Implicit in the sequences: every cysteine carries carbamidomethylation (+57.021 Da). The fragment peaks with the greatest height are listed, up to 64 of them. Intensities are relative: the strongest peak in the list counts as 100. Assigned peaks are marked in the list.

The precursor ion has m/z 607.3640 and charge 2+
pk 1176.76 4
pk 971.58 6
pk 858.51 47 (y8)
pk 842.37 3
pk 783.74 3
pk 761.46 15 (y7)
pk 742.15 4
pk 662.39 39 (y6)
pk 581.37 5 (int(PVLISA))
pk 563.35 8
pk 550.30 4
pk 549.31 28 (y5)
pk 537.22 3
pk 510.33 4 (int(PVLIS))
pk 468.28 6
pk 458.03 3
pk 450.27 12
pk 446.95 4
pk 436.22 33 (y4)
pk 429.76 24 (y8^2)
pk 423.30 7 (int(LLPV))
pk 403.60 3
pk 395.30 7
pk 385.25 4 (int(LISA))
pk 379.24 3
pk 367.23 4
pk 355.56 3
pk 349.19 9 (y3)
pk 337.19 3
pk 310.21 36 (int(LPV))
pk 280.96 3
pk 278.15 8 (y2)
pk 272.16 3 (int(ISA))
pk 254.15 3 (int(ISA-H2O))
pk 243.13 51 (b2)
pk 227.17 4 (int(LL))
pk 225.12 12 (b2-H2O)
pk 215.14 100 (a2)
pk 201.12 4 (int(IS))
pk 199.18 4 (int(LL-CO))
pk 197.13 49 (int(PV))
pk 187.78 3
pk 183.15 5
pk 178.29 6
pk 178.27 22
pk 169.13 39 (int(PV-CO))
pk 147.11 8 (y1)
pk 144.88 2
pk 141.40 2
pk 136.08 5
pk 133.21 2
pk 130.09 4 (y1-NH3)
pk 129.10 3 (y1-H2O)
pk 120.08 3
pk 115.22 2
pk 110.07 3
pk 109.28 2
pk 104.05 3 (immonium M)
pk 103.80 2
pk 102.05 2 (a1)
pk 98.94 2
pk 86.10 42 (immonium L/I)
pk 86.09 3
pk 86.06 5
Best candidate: ELLPVLISAMK
Probability correct: 0.99
Other contenders: -
Modifications: none | Bond coverage: 9 of 10 | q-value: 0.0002 | Species: Homo sapiens | Precursor neutral mass: 1212.713 Da | Order not shown by the fragments: E1-L2

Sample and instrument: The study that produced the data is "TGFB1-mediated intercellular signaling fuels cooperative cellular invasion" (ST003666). The sample was sourced from Homo sapiens. The study asks how leader and follower cell subpopulations, isolated from a collectively invading cancer cell population by image-guided selection (SaGA), communicate during cooperative invasion. Conditioned media from the two subpopulations were compared by label-free proteomics to define differences in their secreted proteins. Conditions of this sample: material: conditioned medium; strain: leader subpopulation. The protein sample was treated with trypsin for digestion. The fragmentation method was HCD, and the measurements were made on Thermo Orbitrap Fusion Lumos Tribrid.